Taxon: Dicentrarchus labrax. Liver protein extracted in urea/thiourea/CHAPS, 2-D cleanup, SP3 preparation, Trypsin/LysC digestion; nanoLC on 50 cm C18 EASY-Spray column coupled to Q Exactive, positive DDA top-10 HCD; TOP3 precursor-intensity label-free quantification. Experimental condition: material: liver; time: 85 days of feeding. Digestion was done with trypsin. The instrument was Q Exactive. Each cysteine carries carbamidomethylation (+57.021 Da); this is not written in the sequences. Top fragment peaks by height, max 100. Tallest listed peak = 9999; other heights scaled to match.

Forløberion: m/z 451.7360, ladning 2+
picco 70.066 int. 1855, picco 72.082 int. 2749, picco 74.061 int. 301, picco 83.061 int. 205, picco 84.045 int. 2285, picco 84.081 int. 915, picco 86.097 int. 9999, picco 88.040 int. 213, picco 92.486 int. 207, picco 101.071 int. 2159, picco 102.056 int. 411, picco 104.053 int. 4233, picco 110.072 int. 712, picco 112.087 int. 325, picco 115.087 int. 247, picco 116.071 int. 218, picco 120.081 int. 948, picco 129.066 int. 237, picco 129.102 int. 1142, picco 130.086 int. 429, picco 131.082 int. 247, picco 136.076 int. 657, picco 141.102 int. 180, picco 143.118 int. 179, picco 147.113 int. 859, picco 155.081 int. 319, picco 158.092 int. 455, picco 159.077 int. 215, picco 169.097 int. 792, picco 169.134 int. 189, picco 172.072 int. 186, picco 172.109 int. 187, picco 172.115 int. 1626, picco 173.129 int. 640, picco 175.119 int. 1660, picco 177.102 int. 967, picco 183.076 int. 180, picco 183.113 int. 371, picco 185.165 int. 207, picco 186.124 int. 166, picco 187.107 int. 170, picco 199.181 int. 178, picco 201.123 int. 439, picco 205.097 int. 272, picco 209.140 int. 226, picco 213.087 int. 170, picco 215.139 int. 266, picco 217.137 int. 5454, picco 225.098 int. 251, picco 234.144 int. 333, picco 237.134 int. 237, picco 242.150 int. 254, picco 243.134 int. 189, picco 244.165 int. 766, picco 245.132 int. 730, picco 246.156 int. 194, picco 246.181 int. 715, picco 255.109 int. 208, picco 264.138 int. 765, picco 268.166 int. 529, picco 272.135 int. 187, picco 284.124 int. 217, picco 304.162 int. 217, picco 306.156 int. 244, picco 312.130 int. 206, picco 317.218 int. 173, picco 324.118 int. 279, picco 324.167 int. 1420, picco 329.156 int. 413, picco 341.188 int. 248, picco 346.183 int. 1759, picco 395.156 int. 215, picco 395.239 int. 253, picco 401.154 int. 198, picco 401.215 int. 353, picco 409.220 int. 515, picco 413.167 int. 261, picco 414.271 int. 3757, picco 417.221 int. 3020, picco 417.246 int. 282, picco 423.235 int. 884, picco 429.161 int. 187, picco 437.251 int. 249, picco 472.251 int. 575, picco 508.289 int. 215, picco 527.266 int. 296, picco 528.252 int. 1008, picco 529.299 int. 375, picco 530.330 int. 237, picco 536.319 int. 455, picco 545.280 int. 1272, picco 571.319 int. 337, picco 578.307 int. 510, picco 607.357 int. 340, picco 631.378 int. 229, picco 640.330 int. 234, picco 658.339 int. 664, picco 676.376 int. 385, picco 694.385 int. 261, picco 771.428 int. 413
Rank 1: MLEDPAVK 0.99
Share of listed intensity explained: 55% | Bonds covered: 7 of 7 | Observed mass: 901.457 Da | Order taken from the database: none
Marked peaks:
- immonium L/I, 86.10
- a2, 217.14
- immonium M, 104.05
- y4, 414.27
- immonium V, 72.08
- immonium E-H2O, 84.05
- immonium P, 70.07
- a3, 346.18
- y1-H2O, 129.10
- immonium K-NH3, 84.08
- y1, 147.11
- internal PA, 169.10
- b2, 245.13
- y2, 246.18
- y6, 658.34
- internal PAV, 268.17
- y1-NH3, 130.09
- y7, 771.43
- immonium E, 102.06
- y5, 529.30
- internal LE-CO, 215.14
- internal EDPA, 413.17
- y6-H2O, 640.33
- internal DPA, 284.12
- immonium D, 88.04
- internal LE, 243.13
- internal PA-CO, 141.10
- y3, 317.22
- internal DP, 213.09